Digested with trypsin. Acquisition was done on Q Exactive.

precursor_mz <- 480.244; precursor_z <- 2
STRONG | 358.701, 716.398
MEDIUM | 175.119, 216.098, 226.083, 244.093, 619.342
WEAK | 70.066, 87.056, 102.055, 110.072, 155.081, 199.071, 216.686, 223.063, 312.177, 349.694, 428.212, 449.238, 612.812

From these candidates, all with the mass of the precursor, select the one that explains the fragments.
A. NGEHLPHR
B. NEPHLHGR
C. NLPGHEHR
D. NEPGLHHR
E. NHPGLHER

Option D: NEPGLHHR.

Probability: 99%
Peak identities: imm. P at 70.066, a1 at 87.056, imm. E at 102.055, imm. H at 110.072, internal PG at 155.081, y1 at 175.119, a2 at 216.098, b2-H2O at 226.083, b2 at 244.093, y2 at 312.177, y6++ at 358.701, y3 at 449.238, y5 at 619.342, y6 at 716.398